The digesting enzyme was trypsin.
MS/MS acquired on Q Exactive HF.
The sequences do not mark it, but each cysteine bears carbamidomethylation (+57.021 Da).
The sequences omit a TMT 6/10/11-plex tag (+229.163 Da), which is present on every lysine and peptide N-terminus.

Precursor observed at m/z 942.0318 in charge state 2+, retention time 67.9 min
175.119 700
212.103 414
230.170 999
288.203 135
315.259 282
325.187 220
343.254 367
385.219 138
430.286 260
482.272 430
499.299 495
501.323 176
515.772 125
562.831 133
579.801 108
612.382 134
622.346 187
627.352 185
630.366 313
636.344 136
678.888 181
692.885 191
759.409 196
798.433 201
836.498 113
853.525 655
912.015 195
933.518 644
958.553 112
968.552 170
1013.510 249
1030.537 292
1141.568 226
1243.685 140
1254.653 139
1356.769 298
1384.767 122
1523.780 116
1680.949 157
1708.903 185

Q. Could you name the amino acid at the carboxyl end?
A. R, arginine.

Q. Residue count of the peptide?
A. 14 residues long.

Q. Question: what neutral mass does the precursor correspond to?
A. 1882.049 Da, found by subtracting 1.00728 from the m/z and multiplying the difference by 2.

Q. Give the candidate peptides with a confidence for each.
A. LSAEERDQLLPNLR - 99%

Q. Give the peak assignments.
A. y(1) 175.12, internal PN 212.10, tag ion 230.17, y(2) 288.20, a(1) 315.26, internal LPN 325.19, b(1) 343.25, y(3)-NH3 385.22, b(2) 430.29, y(4)-NH3 482.27, y(4) 499.30, b(3) 501.32, b(7)^2+ 515.77, y(9)^2+ 562.83, b(8)^2+ 579.80, y(5) 612.38, y(10)^2+ 627.35, b(4) 630.37, b(9)^2+ 636.34, b(10)^2+ 692.89, b(5) 759.41, b(12)^2+ 798.43, y(7)-NH3 836.50, y(7) 853.53, parent-NH3^2+ 933.52, y(8) 968.55, b(7)-NH3 1013.51, b(7) 1030.54, b(8)-NH3 1141.57, b(9)-NH3 1254.65, a(10) 1356.77, b(10) 1384.77, y(13)-NH3 1523.78

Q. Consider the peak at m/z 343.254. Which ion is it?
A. Identity of m/z 343.254: b(1) - the first residue (L), charge 1+.

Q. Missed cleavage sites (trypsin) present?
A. missed=1; after R6.